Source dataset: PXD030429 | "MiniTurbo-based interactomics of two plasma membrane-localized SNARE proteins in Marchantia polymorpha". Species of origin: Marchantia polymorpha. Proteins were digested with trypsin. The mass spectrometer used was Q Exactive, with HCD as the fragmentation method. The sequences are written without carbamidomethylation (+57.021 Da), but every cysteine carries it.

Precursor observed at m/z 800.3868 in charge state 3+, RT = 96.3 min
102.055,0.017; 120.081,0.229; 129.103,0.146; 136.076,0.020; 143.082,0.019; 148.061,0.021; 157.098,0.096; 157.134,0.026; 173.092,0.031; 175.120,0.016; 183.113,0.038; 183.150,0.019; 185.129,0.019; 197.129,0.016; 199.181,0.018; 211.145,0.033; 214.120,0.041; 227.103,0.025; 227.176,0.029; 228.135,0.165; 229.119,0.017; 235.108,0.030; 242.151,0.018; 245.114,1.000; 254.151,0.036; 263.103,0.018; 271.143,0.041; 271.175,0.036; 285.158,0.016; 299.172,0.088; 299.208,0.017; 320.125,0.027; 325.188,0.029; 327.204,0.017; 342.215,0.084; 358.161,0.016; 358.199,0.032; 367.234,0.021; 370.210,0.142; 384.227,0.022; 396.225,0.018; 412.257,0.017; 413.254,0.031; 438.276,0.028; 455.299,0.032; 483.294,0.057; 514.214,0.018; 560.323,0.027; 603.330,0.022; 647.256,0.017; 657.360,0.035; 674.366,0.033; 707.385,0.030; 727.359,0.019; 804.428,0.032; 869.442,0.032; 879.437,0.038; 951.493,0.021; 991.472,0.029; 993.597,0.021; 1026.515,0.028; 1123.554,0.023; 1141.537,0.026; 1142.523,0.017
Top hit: GVAAAIEDSSIDFGDFFKGNLPE (confident)
Molecular formula: C108H159N25O37 | Intensity explained: 78% | Precursor neutral mass: 2398.139 Da | Cleavage: one end was not made by the enzyme
Fragment assignments:
102.055,0.017 "imm E"; 120.081,0.229 "imm F"; 129.103,0.146 "a2"; 136.076,0.020 "unknown"; 143.082,0.019 "internal-AA"; 148.061,0.021 "y1"; 157.098,0.096 "b2"; 157.134,0.026 "internal-AI-CO"; 173.092,0.031 "unknown"; 175.120,0.016 "unknown"; 183.113,0.038 "unknown"; 183.150,0.019 "internal-LP-CO"; 185.129,0.019 "internal-AI"; 197.129,0.016 "unknown"; 199.181,0.018 "unknown"; 211.145,0.033 "internal-LP"; 214.120,0.041 "internal-AAA"; 227.103,0.025 "y2-H2O"; 227.176,0.029 "unknown"; 228.135,0.165 "b3"; 229.119,0.017 "internal-ID"; 235.108,0.030 "internal-DF-CO"; 242.151,0.018 "internal-VAA"; 245.114,1.000 "y2"; 254.151,0.036 "unknown"; 263.103,0.018 "internal-DF"; 271.143,0.041 "unknown"; 271.175,0.036 "unknown"; 285.158,0.016 "internal-GNL"; 299.172,0.088 "b4"; 299.208,0.017 "unknown"; 320.125,0.027 "internal-DFG"; 325.188,0.029 "internal-NLP"; 327.204,0.017 "internal-AAAI"; 342.215,0.084 "a5"; 358.161,0.016 "internal-IED"; 358.199,0.032 "y3"; 367.234,0.021 "unknown"; 370.210,0.142 "b5"; 384.227,0.022 "unknown"; 396.225,0.018 "unknown"; 412.257,0.017 "unknown"; 413.254,0.031 "internal-KGNL"; 438.276,0.028 "unknown"; 455.299,0.032 "a6"; 483.294,0.057 "b6"; 514.214,0.018 "unknown"; 560.323,0.027 "unknown"; 603.330,0.022 "unknown"; 647.256,0.017 "unknown"; 657.360,0.035 "y6"; 674.366,0.033 "unknown"; 707.385,0.030 "unknown"; 727.359,0.019 "b8"; 804.428,0.032 "y7"; 869.442,0.032 "unknown"; 879.437,0.038 "unknown"; 951.493,0.021 "y8"; 991.472,0.029 "unknown"; 993.597,0.021 "unknown"; 1026.515,0.028 "unknown"; 1123.554,0.023 "y10"; 1141.537,0.026 "unknown"; 1142.523,0.017 "unknown"